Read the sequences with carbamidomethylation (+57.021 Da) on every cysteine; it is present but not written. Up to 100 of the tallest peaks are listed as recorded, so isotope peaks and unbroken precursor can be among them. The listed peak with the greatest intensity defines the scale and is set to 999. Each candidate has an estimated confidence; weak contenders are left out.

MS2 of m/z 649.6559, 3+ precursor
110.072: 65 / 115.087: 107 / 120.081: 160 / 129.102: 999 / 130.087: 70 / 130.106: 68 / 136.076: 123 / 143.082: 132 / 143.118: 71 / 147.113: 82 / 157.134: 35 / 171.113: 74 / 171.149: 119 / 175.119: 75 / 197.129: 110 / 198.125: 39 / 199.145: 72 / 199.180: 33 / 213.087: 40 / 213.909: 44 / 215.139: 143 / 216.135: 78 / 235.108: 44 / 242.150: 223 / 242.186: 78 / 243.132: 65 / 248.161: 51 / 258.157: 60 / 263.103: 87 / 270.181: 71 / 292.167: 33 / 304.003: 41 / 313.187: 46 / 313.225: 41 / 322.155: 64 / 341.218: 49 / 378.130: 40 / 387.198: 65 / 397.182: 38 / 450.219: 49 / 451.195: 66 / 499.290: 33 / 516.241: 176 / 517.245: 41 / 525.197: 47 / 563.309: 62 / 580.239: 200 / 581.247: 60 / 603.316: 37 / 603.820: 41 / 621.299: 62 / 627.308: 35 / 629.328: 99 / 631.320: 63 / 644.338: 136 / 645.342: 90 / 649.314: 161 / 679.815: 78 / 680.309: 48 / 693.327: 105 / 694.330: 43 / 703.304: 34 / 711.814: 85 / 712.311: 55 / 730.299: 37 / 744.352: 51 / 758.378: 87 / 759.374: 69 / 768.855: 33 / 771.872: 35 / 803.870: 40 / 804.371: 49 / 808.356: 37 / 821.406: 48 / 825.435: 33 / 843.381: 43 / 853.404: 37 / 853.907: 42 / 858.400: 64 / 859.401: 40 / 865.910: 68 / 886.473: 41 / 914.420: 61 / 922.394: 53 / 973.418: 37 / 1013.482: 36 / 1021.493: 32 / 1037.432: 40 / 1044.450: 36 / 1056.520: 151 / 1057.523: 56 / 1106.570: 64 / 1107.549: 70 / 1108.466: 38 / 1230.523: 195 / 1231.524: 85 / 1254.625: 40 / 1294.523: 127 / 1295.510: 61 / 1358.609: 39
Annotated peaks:
* 115.087 = a2
* 143.082 = b2
* 175.119 = y1
* 242.150 = b3
* 258.157 = y2-CH4SO
* 270.181 = internal AVV
* 313.225 = a4
* 322.155 = y2
* 341.218 = b4
* 387.198 = y3-CH4SO
* 451.195 = y3
* 516.241 = y4-CH4SO
* 517.245 = y4-CH4SO isotope
* 580.239 = y4
* 581.247 = y4 isotope
* 629.328 = y5-CH4SO
* 679.815 = y12-CH4SO(2+)
* 693.327 = y5
* 694.330 = y5 isotope
* 703.304 = y12-NH3(2+)
* 711.814 = y12(2+)
* 712.311 = y12(2+) isotope
* 744.352 = y6-CH4SO
* 771.872 = y14-CH4SO(2+)
* 803.870 = y14(2+)
* 804.371 = y14(2+) isotope
* 808.356 = y6
* 821.406 = y15-CH4SO(2+)
* 853.404 = y15(2+)
* 853.907 = y15(2+) isotope
* 858.400 = y7-CH4SO
* 859.401 = y7-CH4SO isotope
* 922.394 = y7
* 973.418 = y8-CH4SO
* 1037.432 = y8
* 1108.466 = y9
* 1230.523 = y11-CH4SO
* 1231.524 = y11-CH4SO isotope
* 1254.625 = b13
* 1294.523 = y11
Proposed sequence: AAVVALKGEADNDIEEM[+15.9949]R 99%
Formula: C80H135N23O31S | Calculated mass: 1945.9415 Da | Explained intensity: 38% | Organism: Helicobacter cinaedi | Precursor neutral mass: 1945.946 Da

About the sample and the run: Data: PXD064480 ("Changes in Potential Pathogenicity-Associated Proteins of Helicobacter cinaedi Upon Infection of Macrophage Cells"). The sample material stems from Helicobacter cinaedi CCUG 18818 = ATCC BAA-847. Recorded for this sample: strain: ATCC BAA-847. The protease here was trypsin. MS instrument: Q Exactive HF.